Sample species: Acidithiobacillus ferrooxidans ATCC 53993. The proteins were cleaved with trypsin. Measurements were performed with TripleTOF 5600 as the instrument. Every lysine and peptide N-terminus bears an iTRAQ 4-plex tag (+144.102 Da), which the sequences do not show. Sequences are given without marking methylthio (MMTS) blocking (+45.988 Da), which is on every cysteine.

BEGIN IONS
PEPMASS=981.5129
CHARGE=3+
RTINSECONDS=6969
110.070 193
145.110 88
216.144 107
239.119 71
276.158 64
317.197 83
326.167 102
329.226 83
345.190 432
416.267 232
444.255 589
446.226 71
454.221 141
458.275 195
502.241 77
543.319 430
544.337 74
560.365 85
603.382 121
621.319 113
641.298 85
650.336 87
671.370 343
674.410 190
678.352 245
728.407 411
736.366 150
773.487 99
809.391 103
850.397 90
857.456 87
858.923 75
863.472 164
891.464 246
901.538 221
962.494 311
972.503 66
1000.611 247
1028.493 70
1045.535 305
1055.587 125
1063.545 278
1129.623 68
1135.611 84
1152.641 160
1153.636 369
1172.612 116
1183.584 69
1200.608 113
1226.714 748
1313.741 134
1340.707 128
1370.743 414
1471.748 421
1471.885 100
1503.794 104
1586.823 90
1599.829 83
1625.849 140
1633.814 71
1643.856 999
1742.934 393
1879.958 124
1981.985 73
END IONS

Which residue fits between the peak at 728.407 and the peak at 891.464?
Taking the difference yields 163.057, in agreement with tyrosine (Y), residue mass 163.063.

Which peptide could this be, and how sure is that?
  AEVVQGYATHVGDTGSPEVQVALLTTR | 0.99

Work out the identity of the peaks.
110.070  immonium H
145.110  intact tag
216.144  b1
317.197  a2
326.167  int(PEV)
345.190  b2
416.267  a3
444.255  b3
543.319  b4
603.382  y5
650.336  b11^2
674.410  y6
728.407  b6
736.366  b13^2
773.487  y7
850.397  b16-17^2
858.923  b16^2
863.472  y17-17^2
891.464  b7
901.538  y8
962.494  b8
1000.611  y9
1045.535  b9-18
1063.545  b9
1172.612  a10
1183.584  b10-17
1200.608  b10
1226.714  y11
1313.741  y12
1370.743  y13
1471.748  b13
1586.823  y15
1625.849  y16-18
1643.856  y16
1742.934  y17
1879.958  y18